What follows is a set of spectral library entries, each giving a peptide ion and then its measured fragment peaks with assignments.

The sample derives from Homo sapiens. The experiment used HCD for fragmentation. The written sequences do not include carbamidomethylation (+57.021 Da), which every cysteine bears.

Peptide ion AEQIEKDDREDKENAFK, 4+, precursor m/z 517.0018
- 147.11 Th / 1933 y_1
- 155.08 Th / 2016
- 173.09 Th / 6669 a_2
- 196.14 Th / 489
- 197.13 Th / 1351
- 201.09 Th / 3591 b_2
- 207.11 Th / 975
- 214.16 Th / 481
- 240.10 Th / 490 int. EQ-H2O
- 240.13 Th / 947 y_4++
- 243.13 Th / 480 int. IE
- 258.11 Th / 551 int. EQ
- 294.18 Th / 1898 y_2
- 329.14 Th / 1755 b_3
- 365.22 Th / 570 y_3
- 369.14 Th / 494
- 417.87 Th / 5878 y_10+++
- 462.48 Th / 1244
- 462.73 Th / 2146
- 479.26 Th / 1019 y_4
- 486.48 Th / 469
- 490.98 Th / 425
- 494.74 Th / 1767
- 494.99 Th / 627
- 508.18 Th / 3134
- 513.00 Th / 491
- 535.92 Th / 1673
- 536.26 Th / 2109
- 541.93 Th / 970 y_13+++
- 552.92 Th / 501
- 553.25 Th / 965 b_5-H2O
- 556.75 Th / 471
- 558.93 Th / 1155
- 579.62 Th / 2086 y_14+++
- 608.30 Th / 558 y_5
- 610.63 Th / 637
- 610.96 Th / 2350
- 613.21 Th / 1042
- 616.30 Th / 3254
- 616.63 Th / 9999
- 622.30 Th / 2099 y_15+++
- 626.30 Th / 2575 y_10++
- 630.97 Th / 420
- 644.30 Th / 481
- 653.64 Th / 586
- 659.32 Th / 1390
- 665.31 Th / 1236 y_16+++
- 683.30 Th / 534
- 683.82 Th / 1186 y_11++
- 684.31 Th / 1200
- 730.83 Th / 489
- 736.40 Th / 624 y_6
- 739.34 Th / 473 y_12-NH3++
- 747.86 Th / 2092 y_12++
- 776.27 Th / 1163
- 777.86 Th / 572
- 798.33 Th / 1022
- 812.38 Th / 2346 y_13++
- 814.38 Th / 1803 b_7
- 842.39 Th / 442
- 850.91 Th / 469
- 851.40 Th / 1143
- 860.40 Th / 473 y_14-NH3++
- 868.92 Th / 539 y_14++
Confidence: 0.99

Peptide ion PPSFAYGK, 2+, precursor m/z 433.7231
- 110.87 Th / 524
- 120.08 Th / 6581 imm F
- 129.09 Th / 254
- 129.10 Th / 2612 y_1-H2O
- 130.09 Th / 2407 y_1-NH3
- 134.99 Th / 458
- 136.08 Th / 1852 imm Y
- 147.11 Th / 1608 y_1
- 149.02 Th / 1088
- 157.10 Th / 959
- 175.12 Th / 575
- 186.12 Th / 532 y_2-H2O
- 195.11 Th / 423 b_2
- 201.12 Th / 391
- 204.13 Th / 1972 y_2
- 208.95 Th / 5849
- 210.95 Th / 9999
- 212.95 Th / 981
- 213.56 Th / 351
- 235.11 Th / 563 int. SF
- 244.17 Th / 2505
- 246.43 Th / 442
- 282.15 Th / 544 b_3
- 306.15 Th / 512
- 320.92 Th / 1066
- 322.91 Th / 1006
- 331.20 Th / 1069
- 332.16 Th / 536 int. PSF
- 356.10 Th / 457
- 367.20 Th / 2138 y_3
- 385.19 Th / 2934 y_7++
- 403.19 Th / 921 int. PSFA
- 414.31 Th / 443
- 415.04 Th / 654
- 416.04 Th / 587
- 426.27 Th / 514
- 438.23 Th / 569 y_4
- 440.32 Th / 503
- 447.99 Th / 496
- 453.81 Th / 420
- 538.26 Th / 727
- 661.97 Th / 611
- 672.22 Th / 495
- 672.32 Th / 3232 y_6
- 733.29 Th / 1948
- 755.28 Th / 521
- 769.38 Th / 4299 y_7
Confidence: 0.99